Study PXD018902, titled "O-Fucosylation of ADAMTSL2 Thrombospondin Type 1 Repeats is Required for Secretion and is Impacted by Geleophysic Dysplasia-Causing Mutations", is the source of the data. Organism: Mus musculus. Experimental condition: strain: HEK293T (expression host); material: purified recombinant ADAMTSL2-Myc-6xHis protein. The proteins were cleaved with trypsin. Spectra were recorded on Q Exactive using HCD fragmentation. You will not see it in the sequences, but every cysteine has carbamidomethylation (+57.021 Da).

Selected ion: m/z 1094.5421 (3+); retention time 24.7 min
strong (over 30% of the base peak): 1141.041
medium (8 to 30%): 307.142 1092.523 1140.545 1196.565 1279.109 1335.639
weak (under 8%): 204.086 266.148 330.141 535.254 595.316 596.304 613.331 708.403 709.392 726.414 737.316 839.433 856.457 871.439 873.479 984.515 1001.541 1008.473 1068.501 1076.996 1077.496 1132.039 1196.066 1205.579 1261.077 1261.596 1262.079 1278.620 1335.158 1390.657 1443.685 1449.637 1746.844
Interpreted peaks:
m/z 307.142: y2 +CK
m/z 535.254: y4 +EV
m/z 737.316: y6 +SN[Deamidated]
m/z 1008.473: y18++
m/z 1092.523: y20++ +PA
m/z 1141.041: y21++ +P
m/z 1278.620: y23++ +FQ
m/z 1335.158: y24++ +L
m/z 613.331: b6
m/z 726.414: b7 +L
m/z 873.479: b8 +F
m/z 1001.541: b9 +Q
m/z 1132.039: y21-H2O++
m/z 1196.066: y22-H2O++
m/z 1196.565: y22-NH3++
m/z 1390.657: y25-NH3++
m/z 595.316: b6-H2O
m/z 596.304: b6-NH3
m/z 708.403: b7-H2O
m/z 709.392: b7-NH3
m/z 856.457: b8-NH3
m/z 984.515: b9-NH3
m/z 266.148: internal-PPA
m/z 330.141: internal-NSQ
Sequences that fit:
1) LGLNSQLFQPPAPEVELGPSRGQESN[Deamidated]EVCK - 85%
Theoretical neutral mass: 3280.6034 Da
Intensity explained: 79%
Protein match: ADAMTS-like protein 2 (Adamtsl2, Q7TSK7)